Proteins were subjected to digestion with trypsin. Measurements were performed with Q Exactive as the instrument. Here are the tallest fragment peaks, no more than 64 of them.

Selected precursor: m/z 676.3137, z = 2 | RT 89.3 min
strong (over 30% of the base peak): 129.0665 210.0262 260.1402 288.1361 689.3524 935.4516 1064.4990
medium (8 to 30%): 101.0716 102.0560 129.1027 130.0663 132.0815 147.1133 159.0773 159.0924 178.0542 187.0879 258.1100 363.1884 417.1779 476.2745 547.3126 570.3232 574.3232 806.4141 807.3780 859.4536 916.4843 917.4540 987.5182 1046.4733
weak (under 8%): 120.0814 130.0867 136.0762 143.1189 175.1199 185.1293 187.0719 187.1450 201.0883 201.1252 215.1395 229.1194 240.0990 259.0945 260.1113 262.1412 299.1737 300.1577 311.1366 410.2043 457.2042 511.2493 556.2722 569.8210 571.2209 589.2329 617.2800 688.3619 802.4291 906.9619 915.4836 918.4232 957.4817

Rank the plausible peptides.
TWEEMQALTDK, probability 99%

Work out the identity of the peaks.
260.1402 = a2; 1064.4990 = y9; 288.1361 = b2; 935.4516 = y8; 363.1884 = y3; 806.4141 = y7; 476.2745 = y4; 147.1133 = y1; 547.3126 = y5; 129.1027 = y1-H2O; 159.0924 = immonium W; 102.0560 = immonium E; 101.0716 = immonium Q; 917.4540 = y8-H2O; 417.1779 = b3; 262.1412 = y2; 187.1450 = internal-LT-CO; 130.0867 = y1-NH3; 617.2800 = y10-NH3(2+); 918.4232 = y8-NH3; 185.1293 = internal-AL; 215.1395 = internal-LT; 259.0945 = internal-EE
Apparently also in the isolation window: GAEQAVADINAAGGINGEQIK/3 at m/z 676.01, with 129.0665 = b2; 258.1100 = b3; 457.2042 = b5; 556.2722 = b6; 574.3232 = y5; 688.3619 = y6